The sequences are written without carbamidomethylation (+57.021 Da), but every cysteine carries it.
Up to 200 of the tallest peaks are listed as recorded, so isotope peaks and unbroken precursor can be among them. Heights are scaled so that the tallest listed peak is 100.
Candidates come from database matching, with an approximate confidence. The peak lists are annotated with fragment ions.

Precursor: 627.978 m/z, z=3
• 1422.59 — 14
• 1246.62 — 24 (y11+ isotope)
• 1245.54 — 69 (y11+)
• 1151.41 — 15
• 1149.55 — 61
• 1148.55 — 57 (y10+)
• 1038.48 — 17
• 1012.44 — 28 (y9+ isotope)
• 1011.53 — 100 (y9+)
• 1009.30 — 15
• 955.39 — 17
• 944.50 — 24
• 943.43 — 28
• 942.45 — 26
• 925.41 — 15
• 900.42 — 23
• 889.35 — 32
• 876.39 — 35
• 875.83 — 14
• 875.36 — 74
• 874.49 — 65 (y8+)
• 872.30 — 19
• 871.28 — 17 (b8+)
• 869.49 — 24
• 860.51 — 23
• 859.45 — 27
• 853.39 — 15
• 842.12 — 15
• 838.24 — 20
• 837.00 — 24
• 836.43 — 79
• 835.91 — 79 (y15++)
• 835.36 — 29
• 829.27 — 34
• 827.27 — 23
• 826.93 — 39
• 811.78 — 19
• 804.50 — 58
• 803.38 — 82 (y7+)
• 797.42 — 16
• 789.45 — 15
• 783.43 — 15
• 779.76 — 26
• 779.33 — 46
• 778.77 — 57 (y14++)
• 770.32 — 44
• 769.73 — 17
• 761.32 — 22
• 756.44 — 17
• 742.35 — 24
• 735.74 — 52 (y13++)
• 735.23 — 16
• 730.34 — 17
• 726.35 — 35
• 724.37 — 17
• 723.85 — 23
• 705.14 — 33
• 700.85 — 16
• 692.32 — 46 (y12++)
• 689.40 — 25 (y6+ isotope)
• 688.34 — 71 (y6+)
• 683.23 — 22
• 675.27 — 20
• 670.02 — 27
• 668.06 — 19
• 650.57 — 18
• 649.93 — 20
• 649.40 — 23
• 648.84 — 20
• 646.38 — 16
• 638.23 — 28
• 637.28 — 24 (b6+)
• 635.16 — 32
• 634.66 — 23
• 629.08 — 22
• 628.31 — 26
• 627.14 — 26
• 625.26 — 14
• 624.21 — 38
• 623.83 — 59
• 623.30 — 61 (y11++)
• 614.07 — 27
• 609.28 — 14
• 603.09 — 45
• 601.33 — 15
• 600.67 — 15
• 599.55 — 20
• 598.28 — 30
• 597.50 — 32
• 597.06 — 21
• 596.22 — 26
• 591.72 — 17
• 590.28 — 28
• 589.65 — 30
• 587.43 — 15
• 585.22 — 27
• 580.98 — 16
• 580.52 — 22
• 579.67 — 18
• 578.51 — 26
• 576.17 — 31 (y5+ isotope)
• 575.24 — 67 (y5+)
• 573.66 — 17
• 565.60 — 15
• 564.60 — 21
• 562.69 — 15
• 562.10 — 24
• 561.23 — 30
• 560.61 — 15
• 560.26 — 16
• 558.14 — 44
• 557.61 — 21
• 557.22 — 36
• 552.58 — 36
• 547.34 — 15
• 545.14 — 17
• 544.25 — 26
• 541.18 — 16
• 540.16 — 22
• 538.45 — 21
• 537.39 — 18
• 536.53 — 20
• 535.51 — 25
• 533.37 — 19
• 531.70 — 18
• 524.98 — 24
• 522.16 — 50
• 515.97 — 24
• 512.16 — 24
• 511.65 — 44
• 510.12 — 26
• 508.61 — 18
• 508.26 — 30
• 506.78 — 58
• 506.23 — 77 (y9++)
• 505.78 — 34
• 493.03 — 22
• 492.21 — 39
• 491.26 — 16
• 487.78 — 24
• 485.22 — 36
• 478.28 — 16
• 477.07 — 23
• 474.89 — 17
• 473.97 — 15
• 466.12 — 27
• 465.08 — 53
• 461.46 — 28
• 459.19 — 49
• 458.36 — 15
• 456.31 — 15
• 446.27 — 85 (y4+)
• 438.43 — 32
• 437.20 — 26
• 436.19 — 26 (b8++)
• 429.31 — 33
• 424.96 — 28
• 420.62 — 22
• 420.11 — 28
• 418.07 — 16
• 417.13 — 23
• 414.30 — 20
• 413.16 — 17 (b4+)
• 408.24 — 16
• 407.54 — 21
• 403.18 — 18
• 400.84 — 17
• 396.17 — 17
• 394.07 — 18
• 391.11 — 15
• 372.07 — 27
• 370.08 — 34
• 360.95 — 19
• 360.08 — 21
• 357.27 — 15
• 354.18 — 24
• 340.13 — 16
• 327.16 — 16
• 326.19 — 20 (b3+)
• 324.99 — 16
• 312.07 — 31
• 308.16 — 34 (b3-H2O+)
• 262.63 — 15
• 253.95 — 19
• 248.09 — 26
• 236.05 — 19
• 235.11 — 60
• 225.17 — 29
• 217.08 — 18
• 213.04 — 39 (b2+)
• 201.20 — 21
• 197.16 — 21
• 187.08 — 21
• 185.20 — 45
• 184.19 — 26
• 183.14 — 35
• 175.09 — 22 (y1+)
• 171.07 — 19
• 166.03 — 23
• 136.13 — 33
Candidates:
1. DPLSSHPHHADIEALSR 99%
Mods: none; Matched intensity: 22%; Bonds covered: 13 of 16; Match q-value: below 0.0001; Taxon: Trichodesmium erythraeum; Measured neutral mass: 1880.912 Da

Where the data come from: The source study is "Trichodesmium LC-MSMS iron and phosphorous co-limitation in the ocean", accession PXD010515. The sample derives from Trichodesmium erythraeum IMS101. Sample details: strain: IMS101. Digestion protease: trypsin. The experiment used Orbitrap Fusion as its mass spectrometer. The fragment scans are low resolution (about ±0.5 m/z).